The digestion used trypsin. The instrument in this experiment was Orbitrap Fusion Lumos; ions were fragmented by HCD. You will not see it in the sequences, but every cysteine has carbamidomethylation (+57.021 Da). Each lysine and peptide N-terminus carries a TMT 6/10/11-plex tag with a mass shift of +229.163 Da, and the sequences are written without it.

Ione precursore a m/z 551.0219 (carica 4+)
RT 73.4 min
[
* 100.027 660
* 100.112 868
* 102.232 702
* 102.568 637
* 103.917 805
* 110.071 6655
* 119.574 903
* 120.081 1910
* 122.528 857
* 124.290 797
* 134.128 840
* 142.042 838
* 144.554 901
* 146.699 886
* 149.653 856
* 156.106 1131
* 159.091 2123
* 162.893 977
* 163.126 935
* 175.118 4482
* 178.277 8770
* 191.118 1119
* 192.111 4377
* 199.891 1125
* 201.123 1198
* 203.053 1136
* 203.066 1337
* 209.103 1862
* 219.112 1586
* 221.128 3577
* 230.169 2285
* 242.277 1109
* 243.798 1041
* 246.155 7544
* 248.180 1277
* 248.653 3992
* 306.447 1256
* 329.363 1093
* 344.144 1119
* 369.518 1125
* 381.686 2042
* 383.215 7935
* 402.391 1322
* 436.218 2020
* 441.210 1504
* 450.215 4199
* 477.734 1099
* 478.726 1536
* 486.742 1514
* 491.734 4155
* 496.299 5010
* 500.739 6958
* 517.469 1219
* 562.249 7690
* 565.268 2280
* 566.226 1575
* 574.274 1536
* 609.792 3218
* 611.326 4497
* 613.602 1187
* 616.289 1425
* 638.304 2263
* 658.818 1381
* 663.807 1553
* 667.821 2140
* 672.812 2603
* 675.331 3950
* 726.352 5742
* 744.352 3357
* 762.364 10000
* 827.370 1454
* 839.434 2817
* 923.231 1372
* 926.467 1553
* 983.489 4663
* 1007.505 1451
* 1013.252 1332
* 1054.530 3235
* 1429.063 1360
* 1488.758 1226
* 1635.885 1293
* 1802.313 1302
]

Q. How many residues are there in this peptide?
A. 18 residues.

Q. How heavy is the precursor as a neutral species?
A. Take the m/z, subtract 1.00728, multiply what remains by 4, and you get 2200.058 Da.

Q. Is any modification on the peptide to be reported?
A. None.

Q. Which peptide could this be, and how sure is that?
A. CGDLSHTFAGSLDDLHAR [confident, 99%]

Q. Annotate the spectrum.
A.
- b_5, 762.364
- y_3, 383.215
- b_3, 562.249
- y_2, 246.155
- b_7(2+), 500.739
- imm. H, 110.071
- y_6, 726.352
- y_4, 496.299
- y_9, 983.489
- y_5, 611.326
- y_1, 175.118
- y_3(2+), 192.111
- b_6(2+), 450.215
- b_7-18(2+), 491.734
- y_4(2+), 248.653
- b_4, 675.331
- b_5-18, 744.352
- y_10, 1054.530
- b_9(2+), 609.792
- y_7, 839.434
- b_11-18(2+), 672.812
- intact tag, 230.169
- b_8-18(2+), 565.268
- b_10(2+), 638.304
- imm. F, 120.081
- HA internal, 209.103
- FA internal, 219.112
- y_8, 926.467
- b_8(2+), 574.274
- b_6-18(2+), 441.210
- LS internal, 201.123
- FA-28 internal, 191.118
- LDD internal, 344.144

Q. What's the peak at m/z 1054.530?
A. m/z 1054.530 is labelled y_10, which refers to the last 10 residues (AGSLDDLHAR), charge 1+.

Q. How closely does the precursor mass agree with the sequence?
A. The theoretical value, m/z 551.0206, yields a relative error of +2.3 ppm.

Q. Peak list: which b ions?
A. b3, b4, b5, b6, b7, b8, b9 and b10.